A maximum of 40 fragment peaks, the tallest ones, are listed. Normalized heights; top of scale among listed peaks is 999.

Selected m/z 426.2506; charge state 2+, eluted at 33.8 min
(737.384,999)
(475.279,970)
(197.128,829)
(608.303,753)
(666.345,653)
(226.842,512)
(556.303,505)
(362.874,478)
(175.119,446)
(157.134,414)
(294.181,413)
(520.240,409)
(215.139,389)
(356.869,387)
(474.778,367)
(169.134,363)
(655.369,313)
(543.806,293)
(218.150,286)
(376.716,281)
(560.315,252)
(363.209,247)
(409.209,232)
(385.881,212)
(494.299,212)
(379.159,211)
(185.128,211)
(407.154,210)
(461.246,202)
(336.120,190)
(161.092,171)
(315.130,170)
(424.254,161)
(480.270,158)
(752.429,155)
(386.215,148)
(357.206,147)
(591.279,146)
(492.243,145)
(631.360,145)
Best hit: VPVMIHR [0.98]
Modified residues: none
Chemical formula: C38H66N12O8S
Calculated monoisotopic mass: 850.4847 Da
Precursor error: +2.3 ppm
Matched intensity: 21%
Bond coverage: 4 of 6
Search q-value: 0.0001
Source protein: Threonine--tRNA ligase (thrS, Q8XE27)
Protein's organism: Escherichia coli
Precursor neutral mass: 850.487 Da
Labelled peaks: a2 at 169.134; y1 at 175.119; b2 at 197.128; y6^2+ at 376.716; y4 at 556.303; y5 at 655.369; y6 at 752.429
Probable second peptide in the scan: IAGDYIAK, 2+, precursor 425.74. Ions: b2 at 185.128; y2 at 218.150; y4 at 494.299; b5 at 520.240; y6 at 666.345; y7 at 737.384

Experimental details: This sample is of Escherichia coli origin. Cells were lysed in guanidinium buffer, proteins precipitated on filter plates and digested with trypsin, and phosphopeptides enriched with Fe-NTA beads. Sample conditions: material: cells. Digestion: trypsin. Tandem mass spectra were obtained by HCD.